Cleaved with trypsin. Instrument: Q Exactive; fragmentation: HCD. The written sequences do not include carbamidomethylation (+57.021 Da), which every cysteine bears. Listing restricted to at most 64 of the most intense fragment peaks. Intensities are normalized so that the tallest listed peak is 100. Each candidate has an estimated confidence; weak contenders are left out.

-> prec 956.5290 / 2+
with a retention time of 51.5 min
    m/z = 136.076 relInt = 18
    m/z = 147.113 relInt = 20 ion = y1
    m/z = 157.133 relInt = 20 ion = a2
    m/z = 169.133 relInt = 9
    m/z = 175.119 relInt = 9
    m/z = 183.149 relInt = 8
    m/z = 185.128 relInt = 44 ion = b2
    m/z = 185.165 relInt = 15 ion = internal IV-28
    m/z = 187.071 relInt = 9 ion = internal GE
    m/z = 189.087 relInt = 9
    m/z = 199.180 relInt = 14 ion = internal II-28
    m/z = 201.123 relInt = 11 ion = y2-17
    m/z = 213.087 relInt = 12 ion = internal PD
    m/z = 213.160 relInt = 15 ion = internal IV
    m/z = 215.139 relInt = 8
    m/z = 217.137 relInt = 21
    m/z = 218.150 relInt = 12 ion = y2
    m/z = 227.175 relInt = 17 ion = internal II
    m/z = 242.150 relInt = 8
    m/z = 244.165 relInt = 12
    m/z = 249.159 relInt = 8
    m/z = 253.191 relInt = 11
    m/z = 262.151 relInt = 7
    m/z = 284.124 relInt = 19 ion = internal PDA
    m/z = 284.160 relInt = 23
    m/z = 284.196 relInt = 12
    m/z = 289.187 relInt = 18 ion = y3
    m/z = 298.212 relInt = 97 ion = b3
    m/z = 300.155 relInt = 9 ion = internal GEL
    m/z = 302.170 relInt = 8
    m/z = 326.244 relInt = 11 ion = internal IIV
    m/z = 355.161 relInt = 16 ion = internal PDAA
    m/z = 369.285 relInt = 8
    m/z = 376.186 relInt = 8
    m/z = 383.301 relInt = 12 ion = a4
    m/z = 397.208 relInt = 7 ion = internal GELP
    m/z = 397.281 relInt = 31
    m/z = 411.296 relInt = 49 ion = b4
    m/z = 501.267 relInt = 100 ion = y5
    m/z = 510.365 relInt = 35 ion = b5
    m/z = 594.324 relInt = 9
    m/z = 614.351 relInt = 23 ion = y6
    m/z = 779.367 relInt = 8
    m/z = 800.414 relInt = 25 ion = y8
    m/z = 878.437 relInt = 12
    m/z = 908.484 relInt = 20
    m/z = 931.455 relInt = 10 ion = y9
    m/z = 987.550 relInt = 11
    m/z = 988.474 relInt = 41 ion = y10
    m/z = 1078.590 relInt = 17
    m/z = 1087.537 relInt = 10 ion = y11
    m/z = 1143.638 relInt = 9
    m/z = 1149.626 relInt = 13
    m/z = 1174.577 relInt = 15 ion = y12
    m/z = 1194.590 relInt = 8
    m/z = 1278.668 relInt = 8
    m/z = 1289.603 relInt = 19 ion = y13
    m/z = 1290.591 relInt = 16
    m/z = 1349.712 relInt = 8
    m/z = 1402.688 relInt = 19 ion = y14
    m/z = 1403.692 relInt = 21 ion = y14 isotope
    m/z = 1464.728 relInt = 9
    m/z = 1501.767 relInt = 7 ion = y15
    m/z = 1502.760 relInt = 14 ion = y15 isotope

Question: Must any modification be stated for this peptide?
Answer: No, none.

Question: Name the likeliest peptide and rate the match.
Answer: AIIIVLDSVGMGELPDAAK - 0.99

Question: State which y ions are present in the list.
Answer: y1, y2, y3, y5, y6, y8, y9, y10, y11, y12, y13, y14 and y15.